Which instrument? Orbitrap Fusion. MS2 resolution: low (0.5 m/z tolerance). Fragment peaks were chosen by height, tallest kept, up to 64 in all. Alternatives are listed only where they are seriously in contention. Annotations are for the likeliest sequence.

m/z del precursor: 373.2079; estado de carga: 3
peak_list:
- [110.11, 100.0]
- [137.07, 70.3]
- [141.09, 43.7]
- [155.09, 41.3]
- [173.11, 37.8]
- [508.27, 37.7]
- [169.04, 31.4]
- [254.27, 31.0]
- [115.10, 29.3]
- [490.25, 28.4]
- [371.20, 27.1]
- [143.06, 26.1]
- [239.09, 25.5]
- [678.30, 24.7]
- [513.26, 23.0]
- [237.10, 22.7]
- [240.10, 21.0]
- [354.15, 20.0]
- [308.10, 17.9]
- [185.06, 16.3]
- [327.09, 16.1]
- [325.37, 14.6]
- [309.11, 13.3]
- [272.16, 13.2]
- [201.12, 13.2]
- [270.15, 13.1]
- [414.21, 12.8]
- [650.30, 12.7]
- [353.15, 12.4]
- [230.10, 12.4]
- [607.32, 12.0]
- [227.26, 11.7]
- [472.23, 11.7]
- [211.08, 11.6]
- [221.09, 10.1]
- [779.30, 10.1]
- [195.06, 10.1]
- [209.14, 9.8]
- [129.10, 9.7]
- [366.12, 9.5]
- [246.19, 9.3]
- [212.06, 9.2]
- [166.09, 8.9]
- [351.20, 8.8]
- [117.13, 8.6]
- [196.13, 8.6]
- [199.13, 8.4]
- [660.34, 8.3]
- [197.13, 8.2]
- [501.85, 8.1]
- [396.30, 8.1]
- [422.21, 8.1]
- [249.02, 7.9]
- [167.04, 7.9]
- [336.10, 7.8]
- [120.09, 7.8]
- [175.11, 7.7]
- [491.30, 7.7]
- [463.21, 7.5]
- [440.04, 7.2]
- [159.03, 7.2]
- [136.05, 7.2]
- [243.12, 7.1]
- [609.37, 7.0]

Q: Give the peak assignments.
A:
m/z 155.09: y1 +K[Label:13C(6)15N(2)]
m/z 270.15: y2 +D
m/z 136.05: y2^2
m/z 371.20: y3 +T
m/z 508.27: y4 +H
m/z 607.32: y5 +V
m/z 678.30: y6 +A
m/z 396.30: y7^2 +L
m/z 169.04: b2 +PA
m/z 327.09: b4 +AS
m/z 137.07: y1-H2O
m/z 353.15: y3-H2O
m/z 354.15: y3-NH3
m/z 490.25: y4-H2O
m/z 422.21: b5-H2O
m/z 141.09: a2
m/z 110.11: imm H

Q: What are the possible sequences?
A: PAASLAVHTDK[Label:13C(6)15N(2)]
Match confidence: secure, 99%

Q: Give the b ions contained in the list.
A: b2 and b4.

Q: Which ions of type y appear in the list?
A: y1, y2, y3, y4, y5, y6 and y7.